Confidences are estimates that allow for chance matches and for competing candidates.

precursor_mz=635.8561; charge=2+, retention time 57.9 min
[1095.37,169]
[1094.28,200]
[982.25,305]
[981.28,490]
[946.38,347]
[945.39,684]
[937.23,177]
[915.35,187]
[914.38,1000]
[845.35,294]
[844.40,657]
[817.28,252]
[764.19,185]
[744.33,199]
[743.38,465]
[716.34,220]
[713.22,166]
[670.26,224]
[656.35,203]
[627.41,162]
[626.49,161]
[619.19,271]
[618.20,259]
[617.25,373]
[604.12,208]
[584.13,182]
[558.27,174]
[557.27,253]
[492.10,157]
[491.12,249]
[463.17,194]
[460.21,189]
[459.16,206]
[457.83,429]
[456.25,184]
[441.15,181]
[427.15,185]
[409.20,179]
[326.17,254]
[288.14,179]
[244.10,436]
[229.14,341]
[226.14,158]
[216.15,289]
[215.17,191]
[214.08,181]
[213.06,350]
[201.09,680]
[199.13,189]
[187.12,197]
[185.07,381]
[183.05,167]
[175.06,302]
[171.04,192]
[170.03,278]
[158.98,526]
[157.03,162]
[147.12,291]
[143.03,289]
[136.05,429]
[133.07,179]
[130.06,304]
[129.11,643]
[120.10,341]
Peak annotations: y1-H2O 157.03, y1 175.06, a2 185.07, b2 213.06, y2 288.14, b3 326.17, b4-H2O 409.20, b4 427.15, y4 456.25, y5 557.27, y6 656.35, y7 743.38, y7 M+1 744.33, y8 844.40, y8 M+1 845.35, y9 945.39, y9 M+1 946.38
Proposed sequence: DPLTTSVTPALR [confident]
Monoisotopic mass: 1269.6929 Da
Mass error: +3.8 ppm
Share of listed intensity explained: 28%
Bond coverage: 9 of 11
Neutral mass: 1269.698 Da

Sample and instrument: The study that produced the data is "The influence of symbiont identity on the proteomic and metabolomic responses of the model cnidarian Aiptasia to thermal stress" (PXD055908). Species sampled: Exaiptasia diaphana. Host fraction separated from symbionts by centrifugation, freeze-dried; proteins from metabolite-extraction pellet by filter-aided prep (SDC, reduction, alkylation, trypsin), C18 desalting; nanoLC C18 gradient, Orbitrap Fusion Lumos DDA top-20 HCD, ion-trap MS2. Conditions of this sample: material: host tissue fraction (symbionts removed). Peptides were produced with trypsin as the protease. MS instrument: Orbitrap Fusion Lumos | fragmentation: HCD. Fragment m/z values are accurate only to about 0.5.